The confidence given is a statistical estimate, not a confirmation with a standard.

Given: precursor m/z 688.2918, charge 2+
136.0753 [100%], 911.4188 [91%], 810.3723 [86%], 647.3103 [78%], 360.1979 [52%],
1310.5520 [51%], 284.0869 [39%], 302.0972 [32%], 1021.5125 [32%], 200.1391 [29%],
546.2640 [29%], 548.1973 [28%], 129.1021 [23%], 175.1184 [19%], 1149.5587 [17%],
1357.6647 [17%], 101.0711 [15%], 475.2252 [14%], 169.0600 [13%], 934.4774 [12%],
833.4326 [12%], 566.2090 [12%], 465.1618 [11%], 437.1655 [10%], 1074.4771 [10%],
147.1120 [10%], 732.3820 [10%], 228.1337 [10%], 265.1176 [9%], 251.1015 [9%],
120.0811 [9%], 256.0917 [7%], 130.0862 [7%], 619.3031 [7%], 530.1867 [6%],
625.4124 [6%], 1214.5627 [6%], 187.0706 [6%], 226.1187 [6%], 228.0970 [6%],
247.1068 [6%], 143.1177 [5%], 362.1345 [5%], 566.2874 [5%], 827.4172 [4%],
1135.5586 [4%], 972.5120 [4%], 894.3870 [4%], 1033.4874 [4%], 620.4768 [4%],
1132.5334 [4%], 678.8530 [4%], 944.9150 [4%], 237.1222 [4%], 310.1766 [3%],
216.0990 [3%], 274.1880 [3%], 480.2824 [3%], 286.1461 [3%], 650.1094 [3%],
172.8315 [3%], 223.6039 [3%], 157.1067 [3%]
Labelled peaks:
Q immonium: 101.0711
Y immonium: 136.0753
y1-H2O: 157.1067
b2-H2O: 169.0600
y1: 175.1184
b2: 187.0706
internal-YT-CO: 237.1222
internal-YT-H2O: 247.1068
internal-YT: 265.1176
b3-H2O: 284.0869
b3: 302.0972
y3: 360.1979
a4: 437.1655
b4: 465.1618
y4: 475.2252
y5: 546.2640
b5-H2O: 548.1973
b5: 566.2090
y6: 647.3103
y7: 810.3723
y8-NH3: 894.3870
y8: 911.4188
y9: 1074.4771
Suggested sequence: [Formyl]-GTDYTYTADGQR, 80% or GT[Formyl]DYTYTADGQR, 5%
The doubt is over which residue is modified.
Protein: SusC-like TonB-dependent receptor (Fjoh_0403, A5FMY7)

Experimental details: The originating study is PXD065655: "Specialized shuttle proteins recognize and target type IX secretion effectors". Taxonomy: Flavobacterium johnsoniae. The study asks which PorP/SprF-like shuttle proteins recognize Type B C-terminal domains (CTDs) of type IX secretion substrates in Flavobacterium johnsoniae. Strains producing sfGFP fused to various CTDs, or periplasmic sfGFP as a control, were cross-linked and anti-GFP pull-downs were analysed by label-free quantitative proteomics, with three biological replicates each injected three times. The sample: strain: CJ1827 (streptomycin-resistant derivative of ATCC 17061); material: cell lysate; medium: Casitone Yeast Extract (CYE); extract: anti-GFP co-immunoprecipitation after DSSO cross-linking. Cleavage enzyme: trypsin. Run on Q Exactive Plus. Fragments with a clear isotope pattern were recalculated as singly charged ions.